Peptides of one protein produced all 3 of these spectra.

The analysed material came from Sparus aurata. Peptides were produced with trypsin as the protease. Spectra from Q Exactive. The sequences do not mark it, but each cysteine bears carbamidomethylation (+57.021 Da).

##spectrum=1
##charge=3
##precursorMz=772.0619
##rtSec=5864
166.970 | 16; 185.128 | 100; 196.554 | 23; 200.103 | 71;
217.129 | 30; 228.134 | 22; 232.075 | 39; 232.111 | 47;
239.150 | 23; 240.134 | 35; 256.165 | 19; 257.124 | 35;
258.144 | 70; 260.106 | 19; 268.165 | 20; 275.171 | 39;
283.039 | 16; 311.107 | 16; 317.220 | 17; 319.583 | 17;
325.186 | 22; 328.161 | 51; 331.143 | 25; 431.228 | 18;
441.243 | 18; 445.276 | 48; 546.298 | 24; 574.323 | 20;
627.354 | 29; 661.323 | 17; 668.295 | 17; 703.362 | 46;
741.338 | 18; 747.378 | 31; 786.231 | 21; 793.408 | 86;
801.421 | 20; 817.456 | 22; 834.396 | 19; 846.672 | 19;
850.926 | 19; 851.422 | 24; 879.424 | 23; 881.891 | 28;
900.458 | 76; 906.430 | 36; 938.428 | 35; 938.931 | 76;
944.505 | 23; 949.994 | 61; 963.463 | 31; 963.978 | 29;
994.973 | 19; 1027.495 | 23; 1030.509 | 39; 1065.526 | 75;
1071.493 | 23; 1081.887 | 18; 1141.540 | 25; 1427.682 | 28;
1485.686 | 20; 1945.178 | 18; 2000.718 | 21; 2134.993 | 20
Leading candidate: ALACVVDIRDEQQIEEAVQK
Chance of being right: 0.99
Marked peaks: 275.171 y2, 445.276 y4, 574.323 y5, 703.362 y6, 944.505 y8, 793.408 y13^2+, 850.926 y14^2+, 900.458 y15^2+, 949.994 y16^2+, 1065.526 y18^2+, 185.128 b2, 256.165 b3, 258.144 y2-NH3, 331.143 internal ACV, 851.422 y14^2+ iso1

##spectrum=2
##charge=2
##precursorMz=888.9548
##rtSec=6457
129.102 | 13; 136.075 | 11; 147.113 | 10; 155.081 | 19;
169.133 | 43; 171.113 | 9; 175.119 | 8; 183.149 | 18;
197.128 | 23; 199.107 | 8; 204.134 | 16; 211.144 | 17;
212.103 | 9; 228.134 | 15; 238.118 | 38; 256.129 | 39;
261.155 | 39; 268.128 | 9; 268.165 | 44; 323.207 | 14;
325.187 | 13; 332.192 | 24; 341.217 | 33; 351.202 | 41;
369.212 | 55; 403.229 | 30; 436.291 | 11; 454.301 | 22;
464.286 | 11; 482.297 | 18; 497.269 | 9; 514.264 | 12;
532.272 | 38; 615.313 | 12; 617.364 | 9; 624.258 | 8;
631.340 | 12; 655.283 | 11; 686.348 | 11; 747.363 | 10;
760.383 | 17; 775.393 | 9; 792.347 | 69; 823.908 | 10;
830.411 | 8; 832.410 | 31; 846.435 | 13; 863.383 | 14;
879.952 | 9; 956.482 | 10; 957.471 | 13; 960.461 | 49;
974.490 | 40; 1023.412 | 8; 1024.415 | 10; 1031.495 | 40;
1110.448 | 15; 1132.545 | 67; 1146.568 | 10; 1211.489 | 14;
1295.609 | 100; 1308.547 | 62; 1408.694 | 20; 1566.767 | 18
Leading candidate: LPGTIYTAAEEVEAAGGK
Chance of being right: 0.99
Marked peaks: 147.113 y1, 204.134 y2, 261.155 y3, 332.192 y4, 403.229 y5, 532.272 y6, 631.340 y7, 760.383 y8, 960.461 y10, 1031.495 y11, 1132.545 y12, 1295.609 y13, 1408.694 y14, 1566.767 y16, 832.410 y17^2+, 211.144 b2, 268.165 b3, 369.212 b4, 482.297 b5, 1146.568 b11, 129.102 y1-H2O, 514.264 y6-H2O, 351.202 b4-H2O, 464.286 b5-H2O, 183.149 a2, 341.217 a4, 454.301 a5, 879.952 parent-H2O^2+, 155.081 internal PG, 238.118 internal PGT-H2O, 256.129 internal PGT, 136.075 Y immonium

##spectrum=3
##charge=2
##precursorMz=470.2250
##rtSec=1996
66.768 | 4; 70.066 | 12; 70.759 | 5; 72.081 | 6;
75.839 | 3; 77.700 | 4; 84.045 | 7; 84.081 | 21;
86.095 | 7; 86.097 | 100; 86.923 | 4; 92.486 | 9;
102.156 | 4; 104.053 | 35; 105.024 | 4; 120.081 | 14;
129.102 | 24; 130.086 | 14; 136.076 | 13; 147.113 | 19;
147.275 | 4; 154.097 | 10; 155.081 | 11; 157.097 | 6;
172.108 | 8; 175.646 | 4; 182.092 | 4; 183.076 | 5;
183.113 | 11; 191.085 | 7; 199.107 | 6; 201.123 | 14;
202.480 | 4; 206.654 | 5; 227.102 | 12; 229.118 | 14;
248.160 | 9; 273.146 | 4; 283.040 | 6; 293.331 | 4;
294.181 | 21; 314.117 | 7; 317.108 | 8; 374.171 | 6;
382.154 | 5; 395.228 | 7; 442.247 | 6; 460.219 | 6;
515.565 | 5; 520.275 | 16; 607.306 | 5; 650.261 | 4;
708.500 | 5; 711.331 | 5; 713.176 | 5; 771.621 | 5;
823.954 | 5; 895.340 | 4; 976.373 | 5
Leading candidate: LDSNDFTK
Chance of being right: 0.95
Marked peaks: 147.113 y1, 248.160 y2, 395.228 y3, 711.331 y6, 229.118 b2, 129.102 y1-H2O, 130.086 y1-NH3, 201.123 a2, 317.108 internal DSN, 84.081 K-NH3 immonium, 86.097 L/I immonium, 120.081 F immonium

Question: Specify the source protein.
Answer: Hydroxysteroid dehydrogenase-like protein 2 (HSDL2, A0A671W370).

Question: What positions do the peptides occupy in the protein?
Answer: LPGTIYTAAEEVEAAGGK (71-88), ALACVVDIRDEQQIEEAVQK (89-108), LDSNDFTK (392-399).

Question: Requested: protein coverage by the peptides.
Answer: The peptides cover 46 of the 440 residues, i.e. 10%.